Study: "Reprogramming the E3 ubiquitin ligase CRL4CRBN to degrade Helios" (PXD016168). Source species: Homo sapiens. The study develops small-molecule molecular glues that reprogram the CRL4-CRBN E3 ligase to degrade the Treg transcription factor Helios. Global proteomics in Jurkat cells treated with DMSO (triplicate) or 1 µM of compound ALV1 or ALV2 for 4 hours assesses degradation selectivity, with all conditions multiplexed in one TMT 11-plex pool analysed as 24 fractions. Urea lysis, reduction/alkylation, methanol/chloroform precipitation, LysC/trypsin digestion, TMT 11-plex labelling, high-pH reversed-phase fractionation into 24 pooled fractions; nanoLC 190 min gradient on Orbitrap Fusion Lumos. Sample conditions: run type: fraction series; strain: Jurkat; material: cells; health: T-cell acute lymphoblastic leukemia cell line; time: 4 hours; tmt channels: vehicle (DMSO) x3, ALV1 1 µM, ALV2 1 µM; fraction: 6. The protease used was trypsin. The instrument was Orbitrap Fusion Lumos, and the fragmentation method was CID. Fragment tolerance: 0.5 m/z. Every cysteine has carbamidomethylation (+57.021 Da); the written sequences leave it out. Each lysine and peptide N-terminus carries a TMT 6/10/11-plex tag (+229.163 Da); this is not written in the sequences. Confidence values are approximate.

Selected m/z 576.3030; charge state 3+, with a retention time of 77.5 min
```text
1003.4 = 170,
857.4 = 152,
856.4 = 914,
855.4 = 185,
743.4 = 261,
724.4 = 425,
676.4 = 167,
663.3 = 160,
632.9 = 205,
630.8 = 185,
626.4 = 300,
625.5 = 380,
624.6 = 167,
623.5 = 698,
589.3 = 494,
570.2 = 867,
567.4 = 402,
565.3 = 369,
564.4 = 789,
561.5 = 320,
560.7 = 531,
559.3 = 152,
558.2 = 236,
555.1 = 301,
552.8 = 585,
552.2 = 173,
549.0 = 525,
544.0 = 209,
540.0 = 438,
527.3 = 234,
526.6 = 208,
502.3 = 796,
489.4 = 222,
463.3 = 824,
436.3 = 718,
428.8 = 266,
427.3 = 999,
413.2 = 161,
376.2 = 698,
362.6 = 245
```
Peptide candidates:
1. MLDPGLM[Oxidation]TCSK	very strong
Modified residues: oxidation on M7 | Molecular formula: C67[13C]8H129N15[15N]2O22S3 | Calculated mass: 1725.8869 Da | Share of listed intensity explained: 43% | Bonds covered: 7 of 10 | From protein: CCAAT/enhancer-binding protein zeta (CEBPZ, Q03701) | Position in protein: 552-562
Fragment matches:
856.4 → b6
463.3 → y2
502.3 → b7^2
436.3 → y5^2
376.2 → y1
552.8 → b8^2
589.3 → b3
724.4 → y4
428.8 → b6^2
743.4 → b5
544.0 → b8-18^2
632.9 → b9^2
1003.4 → b7
676.4 → b10^2
857.4 → b6 13C